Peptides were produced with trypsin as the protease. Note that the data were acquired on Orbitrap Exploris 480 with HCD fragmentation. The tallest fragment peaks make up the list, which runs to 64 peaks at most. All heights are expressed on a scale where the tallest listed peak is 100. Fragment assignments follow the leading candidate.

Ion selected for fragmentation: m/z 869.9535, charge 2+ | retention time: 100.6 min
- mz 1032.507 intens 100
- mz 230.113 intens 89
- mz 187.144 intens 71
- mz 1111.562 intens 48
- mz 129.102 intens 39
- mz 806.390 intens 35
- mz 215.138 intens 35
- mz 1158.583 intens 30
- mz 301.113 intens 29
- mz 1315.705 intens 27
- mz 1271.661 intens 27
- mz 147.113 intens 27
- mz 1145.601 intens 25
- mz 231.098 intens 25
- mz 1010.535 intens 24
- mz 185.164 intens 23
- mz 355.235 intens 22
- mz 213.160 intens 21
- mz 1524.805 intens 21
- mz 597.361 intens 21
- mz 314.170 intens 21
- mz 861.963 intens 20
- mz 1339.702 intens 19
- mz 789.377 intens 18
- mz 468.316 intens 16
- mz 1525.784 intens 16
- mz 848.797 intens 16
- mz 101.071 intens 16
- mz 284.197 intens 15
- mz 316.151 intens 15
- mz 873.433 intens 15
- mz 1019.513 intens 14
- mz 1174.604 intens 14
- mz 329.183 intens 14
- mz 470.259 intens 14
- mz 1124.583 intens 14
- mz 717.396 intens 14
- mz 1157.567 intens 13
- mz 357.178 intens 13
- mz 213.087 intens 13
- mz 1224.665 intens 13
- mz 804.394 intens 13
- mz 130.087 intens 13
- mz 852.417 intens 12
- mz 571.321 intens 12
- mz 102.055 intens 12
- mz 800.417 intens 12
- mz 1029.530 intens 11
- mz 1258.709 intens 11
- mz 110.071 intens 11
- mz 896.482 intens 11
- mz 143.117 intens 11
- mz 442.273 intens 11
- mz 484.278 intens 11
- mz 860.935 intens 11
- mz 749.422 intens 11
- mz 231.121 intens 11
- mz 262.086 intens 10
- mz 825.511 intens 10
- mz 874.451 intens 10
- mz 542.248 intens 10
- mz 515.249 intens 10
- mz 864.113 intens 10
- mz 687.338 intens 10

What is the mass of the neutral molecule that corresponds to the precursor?
Multiplying (m/z − 1.00728) by 2 gives a neutral mass of 1737.892 Da.

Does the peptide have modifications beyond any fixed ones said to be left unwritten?
No modification to report.

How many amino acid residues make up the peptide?
The peptide is 15 residues long.

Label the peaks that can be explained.
y1 147.113, y6 749.422, y7 896.482, y8 1010.535, y9 1111.562, y10 1224.665, y11 1339.702, b2 215.138, b5 515.249, y1-H2O 129.102, y1-NH3 130.087, a2 187.144, prec-H2O++ 860.935, internal-GQD 301.113, internal-ITN 329.183, internal-QDI 357.178, Q immonium 101.071

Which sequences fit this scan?
TIGQDITNFDFVQLK
Probability correct: 99%

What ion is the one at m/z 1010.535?
The ion at m/z 1010.535 is y8, corresponding to the last 8 residues (NFDFVQLK), charge 1+.

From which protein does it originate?
Aldose 1-epimerase (mro_2, A0A6N2SMT5, Bacteroides intestinalis), residues 258 to 272 (not unique: other genes encoding it, 6).

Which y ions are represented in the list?
y1, y6, y7, y8, y9, y10 and y11.